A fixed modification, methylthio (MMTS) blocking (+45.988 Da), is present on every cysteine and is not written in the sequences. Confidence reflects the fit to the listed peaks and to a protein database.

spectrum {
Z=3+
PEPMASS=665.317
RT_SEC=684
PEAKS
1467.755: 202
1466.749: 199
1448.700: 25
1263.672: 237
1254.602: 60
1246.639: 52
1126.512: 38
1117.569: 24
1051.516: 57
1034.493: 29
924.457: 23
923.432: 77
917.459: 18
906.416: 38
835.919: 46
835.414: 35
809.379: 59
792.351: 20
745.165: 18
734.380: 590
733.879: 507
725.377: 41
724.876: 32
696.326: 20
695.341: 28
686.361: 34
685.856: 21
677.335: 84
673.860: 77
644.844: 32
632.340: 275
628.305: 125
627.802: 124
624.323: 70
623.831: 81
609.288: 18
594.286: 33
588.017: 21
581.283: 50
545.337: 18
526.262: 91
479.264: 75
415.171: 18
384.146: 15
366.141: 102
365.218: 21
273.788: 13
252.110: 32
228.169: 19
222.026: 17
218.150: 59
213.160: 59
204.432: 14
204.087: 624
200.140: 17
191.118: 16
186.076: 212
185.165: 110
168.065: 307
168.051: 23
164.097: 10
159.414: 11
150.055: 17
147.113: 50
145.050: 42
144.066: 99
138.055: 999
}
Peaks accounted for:
147.11	y1 +K
218.15	y2 +A
365.22	y3 +F
479.26	y4 +N
594.29	y5 +D
695.34	y6 +T
809.38	y7 +N
923.43	y8 +N
1051.52	y9 +K
526.26	y9++
213.16	b2 +IV
1117.57	b10
200.14	y2-H2O
792.35	y7-NH3
1034.49	y9-NH3
185.17	a2
138.06	HexNAc fragment oxonium
144.07	HexNAc fragment oxonium
168.07	HexNAc-2H2O oxonium
186.08	HexNAc-H2O oxonium
204.09	HexNAc oxonium
366.14	HexHexNAc oxonium
632.34	Y0++
733.88	Y1++
835.41	Y2++
1263.67	Y0
1466.75	Y1
228.17	int VK
734.38	Y1++ isotope
835.92	Y2++ isotope
1467.76	Y1 isotope
Interpretation: IVKN[+730.2644]NTDNFAK
Confidence: very likely, 90%
Other candidates: none in contention
Elemental formula: C83H136N18O38 | Calculated mass: 1992.9263 Da | Cleavages seen: 9 of 10 | Residues whose order the peaks leave open: I1-V2

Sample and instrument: Biological source: Diaphorina citri. Protease used: trypsin. Spectra were acquired on Q Exactive.